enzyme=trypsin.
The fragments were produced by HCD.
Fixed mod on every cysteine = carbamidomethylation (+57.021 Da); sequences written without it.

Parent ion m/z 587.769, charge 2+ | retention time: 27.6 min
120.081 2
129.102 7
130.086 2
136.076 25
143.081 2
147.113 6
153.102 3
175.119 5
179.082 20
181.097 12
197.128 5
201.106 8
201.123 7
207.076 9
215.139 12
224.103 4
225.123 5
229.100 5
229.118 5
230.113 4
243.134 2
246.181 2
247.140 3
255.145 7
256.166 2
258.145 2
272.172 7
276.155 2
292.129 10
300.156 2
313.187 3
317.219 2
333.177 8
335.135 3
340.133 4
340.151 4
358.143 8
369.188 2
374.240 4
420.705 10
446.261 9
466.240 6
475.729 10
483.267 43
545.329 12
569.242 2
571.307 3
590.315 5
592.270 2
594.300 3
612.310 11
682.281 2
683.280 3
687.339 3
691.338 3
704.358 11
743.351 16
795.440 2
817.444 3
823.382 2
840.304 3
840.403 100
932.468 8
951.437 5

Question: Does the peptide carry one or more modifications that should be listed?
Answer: Yes, report carbamylation on the N-terminus.

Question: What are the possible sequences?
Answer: [Carbamyl]-YQPMEPNPR
P(correct): 99%
Alternatives: none in contention

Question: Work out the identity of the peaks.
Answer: 136.076 [immonium Y], 175.119 [y1], 179.082 [a1], 201.106 [int. PM-CO], 207.076 [b1], 229.100 [int. PM], 255.145 [y2-NH3], 272.172 [y2], 335.135 [b2], 340.133 [int. PME-H2O], 358.143 [int. PME], 369.188 [y3-NH3], 420.705 [y7++], 466.240 [y4-NH3], 475.729 [y8-H2O++], 483.267 [y4], 569.242 [int. PMEPN], 594.300 [y5-H2O], 612.310 [y5], 743.351 [y6], 823.382 [y7-NH3], 840.403 [y7], 951.437 [y8-NH3]

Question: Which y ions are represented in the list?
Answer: y1, y2, y4, y5, y6 and y7.

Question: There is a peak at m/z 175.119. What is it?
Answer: m/z 175.119 represents y1, namely the last residue (R), charge 1+.

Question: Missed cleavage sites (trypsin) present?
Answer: It has none.

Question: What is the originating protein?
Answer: Myeloperoxidase (MPO, P05164), residues 516 to 524.